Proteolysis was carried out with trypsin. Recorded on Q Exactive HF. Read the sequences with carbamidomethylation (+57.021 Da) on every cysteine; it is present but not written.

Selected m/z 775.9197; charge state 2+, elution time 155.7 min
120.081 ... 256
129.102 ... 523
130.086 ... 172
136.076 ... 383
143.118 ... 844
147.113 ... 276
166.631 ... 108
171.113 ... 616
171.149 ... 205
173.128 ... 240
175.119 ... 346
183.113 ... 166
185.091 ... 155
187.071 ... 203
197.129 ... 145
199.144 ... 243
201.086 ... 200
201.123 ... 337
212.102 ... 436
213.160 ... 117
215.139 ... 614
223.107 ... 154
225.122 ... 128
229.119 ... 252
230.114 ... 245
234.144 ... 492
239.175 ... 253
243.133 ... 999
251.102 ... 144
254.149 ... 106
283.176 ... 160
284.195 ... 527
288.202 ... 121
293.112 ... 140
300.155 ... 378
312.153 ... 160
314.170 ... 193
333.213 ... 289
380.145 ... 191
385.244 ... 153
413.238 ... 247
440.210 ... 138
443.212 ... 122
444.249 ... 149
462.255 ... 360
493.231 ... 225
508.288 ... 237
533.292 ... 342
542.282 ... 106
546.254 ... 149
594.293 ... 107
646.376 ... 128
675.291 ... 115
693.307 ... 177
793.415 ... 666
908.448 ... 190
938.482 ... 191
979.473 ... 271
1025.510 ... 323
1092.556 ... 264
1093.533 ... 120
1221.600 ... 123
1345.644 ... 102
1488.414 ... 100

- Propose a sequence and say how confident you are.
  GILELSYELAEVSK 0.99

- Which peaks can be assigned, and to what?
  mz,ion
147.11,y1+
234.14,y2+
333.21,y3+
462.26,y4+
533.29,y5+
646.38,y6+
938.48,y8+
1025.51,y9+
171.11,b2+
284.20,b3+
413.24,b4+
129.10,y1-H2O+
130.09,y1-NH3+
444.25,y4-H2O+
143.12,a2+
385.24,a4+
300.16,internal AEV
314.17,internal ELA
380.15,internal SYE
443.21,internal ELAE
493.23,internal ELSY
136.08,immonium Y

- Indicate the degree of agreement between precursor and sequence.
  Theoretical m/z = 775.9192, thus error = +0.6 ppm.

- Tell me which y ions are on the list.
  y1, y2, y3, y4, y5, y6, y8 and y9.

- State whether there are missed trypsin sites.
  No site was missed.

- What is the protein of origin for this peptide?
  Acetyltransferase component of pyruvate dehydrogenase complex (aceF, B4F0Y7, Proteus mirabilis), residues 509 to 522.